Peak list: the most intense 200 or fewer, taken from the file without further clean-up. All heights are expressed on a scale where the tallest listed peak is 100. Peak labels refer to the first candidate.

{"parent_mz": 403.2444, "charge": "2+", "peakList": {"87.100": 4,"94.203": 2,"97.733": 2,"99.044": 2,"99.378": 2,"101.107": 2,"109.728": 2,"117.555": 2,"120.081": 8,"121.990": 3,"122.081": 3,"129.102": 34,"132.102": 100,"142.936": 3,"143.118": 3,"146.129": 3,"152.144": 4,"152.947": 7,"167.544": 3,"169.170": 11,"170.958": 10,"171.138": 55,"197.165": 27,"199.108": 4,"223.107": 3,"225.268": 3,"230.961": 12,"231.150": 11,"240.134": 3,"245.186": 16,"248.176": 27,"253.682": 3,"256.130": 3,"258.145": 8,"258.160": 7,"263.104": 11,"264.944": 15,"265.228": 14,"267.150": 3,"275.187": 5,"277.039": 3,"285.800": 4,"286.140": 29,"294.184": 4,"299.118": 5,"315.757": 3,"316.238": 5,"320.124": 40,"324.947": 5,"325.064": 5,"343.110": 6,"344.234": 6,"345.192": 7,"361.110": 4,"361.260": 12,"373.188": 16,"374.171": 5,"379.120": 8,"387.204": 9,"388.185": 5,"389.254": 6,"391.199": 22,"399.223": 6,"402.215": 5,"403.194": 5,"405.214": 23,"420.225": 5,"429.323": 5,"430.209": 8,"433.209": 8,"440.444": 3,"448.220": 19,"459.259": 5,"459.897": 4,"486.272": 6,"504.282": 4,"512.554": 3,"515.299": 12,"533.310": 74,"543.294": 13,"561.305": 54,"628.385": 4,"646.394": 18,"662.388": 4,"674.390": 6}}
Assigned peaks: 132.102 = y1 | 245.186 = y2 | 391.199 = b3 | 448.220 = b4 | 561.305 = b5 | 674.390 = b6 | 258.160 = b2-H2O | 373.188 = b3-H2O | 374.171 = b3-NH3 | 430.209 = b4-H2O | 543.294 = b5-H2O | 101.107 = a1 | 248.176 = a2 | 420.225 = a4 | 533.310 = a5 | 646.394 = a6 | 286.140 = int(DGL) | 320.124 = int(FDG) | 399.223 = int(DGLL) | 433.209 = int(FDGL) | 120.081 = imm F
Top hit: KFDGLLL, 0.60

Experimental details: The biological source of the sample is Caenorhabditis elegans. Recorded for this sample: strain: syp-4::ha(ie29); gfp::cosa-1(meIs8); genotype: HA-tagged SYP-4, GFP-tagged COSA-1; material: meiotic nuclei from germline; time: young adult (48 hours after L1); medium: peptone-enriched nematode growth medium with E. coli OP50; treatment: bait: anti-HA antibody (SYP-4::HA); extract: anti-HA immunoprecipitation, in-gel digestion. The digestion used chymotrypsin.